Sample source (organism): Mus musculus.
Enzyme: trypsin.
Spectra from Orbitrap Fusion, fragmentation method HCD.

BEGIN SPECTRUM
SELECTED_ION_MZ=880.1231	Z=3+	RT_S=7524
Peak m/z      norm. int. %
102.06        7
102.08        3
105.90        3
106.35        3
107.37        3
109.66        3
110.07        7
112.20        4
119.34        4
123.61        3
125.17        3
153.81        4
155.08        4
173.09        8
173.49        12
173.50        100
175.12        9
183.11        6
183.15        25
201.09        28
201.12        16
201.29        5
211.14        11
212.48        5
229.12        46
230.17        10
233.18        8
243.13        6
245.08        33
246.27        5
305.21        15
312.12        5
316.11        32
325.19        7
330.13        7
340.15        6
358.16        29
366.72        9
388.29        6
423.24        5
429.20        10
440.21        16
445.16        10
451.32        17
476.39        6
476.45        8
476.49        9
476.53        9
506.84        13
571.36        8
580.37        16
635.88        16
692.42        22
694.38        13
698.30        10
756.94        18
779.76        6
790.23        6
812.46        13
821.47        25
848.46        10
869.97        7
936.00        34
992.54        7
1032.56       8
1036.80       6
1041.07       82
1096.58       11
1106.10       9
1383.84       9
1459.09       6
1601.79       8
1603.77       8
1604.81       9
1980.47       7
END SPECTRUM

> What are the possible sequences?
IDEAEPLNDEELEEK(tmtpro)EK(tmtpro)
Certainty: confident, 99%

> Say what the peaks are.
[(1041.07, "y12^2+"), (229.12, "b2"), (936.00, "y10^2+"), (245.08, "internal DE"), (316.11, "internal DEA"), (358.16, "b3"), (201.09, "internal EA"), (821.47, "y8^2+"), (183.15, "internal PL-CO"), (692.42, "y6^2+"), (756.94, "y7^2+"), (451.32, "y1"), (201.12, "a2"), (580.37, "y2"), (635.88, "y5^2+"), (440.21, "internal PLND"), (305.21, "tag ion"), (506.84, "y3^2+"), (812.46, "y8-H2O^2+"), (1096.58, "y13-H2O^2+"), (211.14, "internal PL"), (698.30, "internal PLNDEE"), (445.16, "internal DEAE"), (429.20, "b4"), (1383.84, "y6"), (571.36, "y4^2+"), (173.09, "internal EA-CO"), (1032.56, "y12-NH3^2+"), (330.13, "internal EAE"), (869.97, "y9-H2O^2+"), (102.06, "immonium E"), (325.19, "internal PLN"), (992.54, "y11^2+"), (243.13, "internal EL"), (340.15, "b3-H2O"), (312.12, "internal EAE-H2O")]

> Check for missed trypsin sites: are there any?
It contains 1, located after K15.

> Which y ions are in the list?
y1, y2, y3, y4, y5, y6, y7, y8, y10, y11 and y12.